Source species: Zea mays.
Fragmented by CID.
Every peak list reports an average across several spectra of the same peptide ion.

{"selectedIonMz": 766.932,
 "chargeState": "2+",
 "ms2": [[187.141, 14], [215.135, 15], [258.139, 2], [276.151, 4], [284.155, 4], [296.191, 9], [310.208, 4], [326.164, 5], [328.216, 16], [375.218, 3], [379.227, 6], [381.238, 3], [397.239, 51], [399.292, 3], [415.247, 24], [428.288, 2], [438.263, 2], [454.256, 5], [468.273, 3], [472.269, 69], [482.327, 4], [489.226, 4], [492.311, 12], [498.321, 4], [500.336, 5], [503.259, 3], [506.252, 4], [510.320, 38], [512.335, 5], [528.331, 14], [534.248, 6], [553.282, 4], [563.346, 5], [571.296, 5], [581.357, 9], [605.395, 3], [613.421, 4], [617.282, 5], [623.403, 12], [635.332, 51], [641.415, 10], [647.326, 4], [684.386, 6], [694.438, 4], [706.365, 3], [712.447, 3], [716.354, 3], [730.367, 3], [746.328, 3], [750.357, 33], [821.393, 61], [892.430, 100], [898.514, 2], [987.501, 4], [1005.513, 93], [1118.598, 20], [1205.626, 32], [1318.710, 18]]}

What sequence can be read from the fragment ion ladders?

In neutral form, the 2+ precursor at m/z 766.932 has a mass of 1531.849 Da.

Start at 19.018 (water plus a proton) and follow the y series from the C-terminus:
y2 276.151: +257.133 = a gap that could be A + W, or E + K, or R + T
y3 375.218: +99.067 = V
y4 472.269: +97.051 = P
y5 635.332: +163.063 = Y
y6 750.357: +115.025 = D
y7 821.393: +71.036 = A
y8 892.430: +71.037 = A
y9 1005.513: +113.083 = L/I
y10 1118.598: +113.085 = L/I
y11 1205.626: +87.028 = S
y12 1318.710: +113.084 = L/I
Difference between MH+ and the last y ion: 214.15 = a gap that could be L/I + T

Beginning at a proton (1.007), read the b ions from the N-terminus:
b2 215.135: +214.128 = a gap that could be L/I + T
b3 328.216: +113.081 = L/I
b4 415.247: +87.031 = S
b5 528.331: +113.084 = L/I
b6 641.415: +113.084 = L/I
b7 712.447: +71.032 = A
b(n) 898.514: +186.067 = a gap that could be W, or A + D, or E + G

Partial sequence: [gap 214.128]LSLLAADYPV[gap 257.133]. Leu and Ile weigh the same, so both are written L.

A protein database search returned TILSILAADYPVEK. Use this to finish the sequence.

TI weighs 214.132, for the gap of 214.128.
EK weighs 257.138, for the gap of 257.133.
Total: 1531.850 Da calculated, 1531.849 Da from the precursor.

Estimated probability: 99%
Ion assignments: [(187.141, "a2"), (215.135, "b2"), (258.139, "y2-H2O"), (276.151, "y2"), (310.208, "b3-H2O"), (326.164, "PVE internal"), (328.216, "b3"), (375.218, "y3"), (397.239, "b4-H2O"), (415.247, "b4"), (454.256, "y4-H2O"), (472.269, "y4"), (489.226, "YPVE internal"), (500.336, "a5"), (503.259, "y9(2+)"), (510.320, "b5-H2O"), (528.331, "b5"), (613.421, "a6"), (623.403, "b6-H2O"), (635.332, "y5"), (641.415, "b6"), (694.438, "b7-H2O"), (712.447, "b7"), (750.357, "y6"), (821.393, "y7"), (892.430, "y8"), (898.514, "b9"), (987.501, "y9-H2O"), (1005.513, "y9"), (1118.598, "y10"), (1205.626, "y11"), (1318.710, "y12")]